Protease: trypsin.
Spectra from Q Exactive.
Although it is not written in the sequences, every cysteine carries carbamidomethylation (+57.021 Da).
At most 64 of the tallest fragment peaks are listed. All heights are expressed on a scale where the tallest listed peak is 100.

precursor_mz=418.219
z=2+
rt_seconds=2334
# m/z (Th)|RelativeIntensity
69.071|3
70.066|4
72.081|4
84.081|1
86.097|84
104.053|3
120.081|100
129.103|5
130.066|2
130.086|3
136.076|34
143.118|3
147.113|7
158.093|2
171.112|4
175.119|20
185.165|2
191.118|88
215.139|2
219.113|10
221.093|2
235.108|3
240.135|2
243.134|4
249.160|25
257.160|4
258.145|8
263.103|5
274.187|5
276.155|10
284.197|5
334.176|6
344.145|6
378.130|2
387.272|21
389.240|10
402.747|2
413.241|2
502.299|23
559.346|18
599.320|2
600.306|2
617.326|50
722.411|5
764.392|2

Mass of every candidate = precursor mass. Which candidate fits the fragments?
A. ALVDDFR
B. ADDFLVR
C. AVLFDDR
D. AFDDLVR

D, which is AFDDLVR. Compare the matched b and y ions: 3 for A, 4 for B, 4 for C and 7 for D.

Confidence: high
Peaks accounted for:
| m/z | ion |
|---|---|
| 120.081 | imm(F) |
| 191.118 | a2 |
| 86.097 | imm(L/I) |
| 617.326 | y5 |
| 502.299 | y4 |
| 387.272 | y3 |
| 175.119 | y1 |
| 219.113 | b2 |
| 344.145 | int(DDL) |
| 263.103 | int(FD) |
| 274.187 | y2 |
| 72.081 | imm(V) |
| 257.160 | y2-NH3 |
| 235.108 | int(FD-CO) |
| 158.093 | y1-NH3 |
| 599.320 | y5-H2O |
| 378.130 | int(FDD) |
| 764.392 | y6 |
Probable second peptide in the scan: IYGILEK/2 at m/z 418.25, with y1 147.113, y2 276.155, b3 334.176, y3 389.240, y5 559.346, y6 722.411